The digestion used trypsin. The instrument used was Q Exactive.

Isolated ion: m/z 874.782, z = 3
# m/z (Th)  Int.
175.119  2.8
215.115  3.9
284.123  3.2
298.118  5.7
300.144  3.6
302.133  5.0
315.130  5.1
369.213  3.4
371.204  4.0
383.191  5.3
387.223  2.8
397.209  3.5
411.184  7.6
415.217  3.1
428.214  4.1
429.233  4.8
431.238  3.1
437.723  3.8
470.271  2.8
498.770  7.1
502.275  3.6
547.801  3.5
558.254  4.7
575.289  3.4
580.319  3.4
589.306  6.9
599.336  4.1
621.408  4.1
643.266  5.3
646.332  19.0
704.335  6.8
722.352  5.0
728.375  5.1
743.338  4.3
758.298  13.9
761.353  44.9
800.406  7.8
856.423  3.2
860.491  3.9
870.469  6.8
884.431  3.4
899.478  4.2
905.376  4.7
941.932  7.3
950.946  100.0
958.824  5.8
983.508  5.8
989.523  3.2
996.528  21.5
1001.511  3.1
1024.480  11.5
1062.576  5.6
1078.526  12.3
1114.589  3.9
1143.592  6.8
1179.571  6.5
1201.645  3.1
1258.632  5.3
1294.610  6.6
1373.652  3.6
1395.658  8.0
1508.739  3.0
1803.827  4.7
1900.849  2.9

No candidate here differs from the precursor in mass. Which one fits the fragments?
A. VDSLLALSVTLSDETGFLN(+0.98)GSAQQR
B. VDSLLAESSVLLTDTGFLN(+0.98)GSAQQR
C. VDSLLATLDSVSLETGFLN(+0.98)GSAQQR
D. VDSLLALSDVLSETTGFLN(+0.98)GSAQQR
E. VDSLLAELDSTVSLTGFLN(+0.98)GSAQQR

Answer B: VDSLLAESSVLLTDTGFLN(+0.98)GSAQQR. Matching b and y ions: 12 for A, 18 for B, 15 for C, 12 for D and 13 for E.

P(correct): 99%
Explained peaks: y1 (175.119) | b3-H2O (284.123) | b3 (302.133) | a4 (387.223) | b4-H2O (397.209) | b4 (415.217) | internal DSLL (429.233) | y3 (431.238) | y8^2 (437.723) | y4 (502.275) | y5 (589.306) | b6 (599.336) | y6 (646.332) | b7 (728.375) | y7-H2O (743.338) | y7 (761.353) | y8-H2O (856.423) | b9-H2O (884.431) | b10-H2O (983.508) | b10 (1001.511) | y10 (1078.526) | b11 (1114.589) | y11 (1179.571) | y12 (1294.610) | y13 (1395.658) | y14 (1508.739)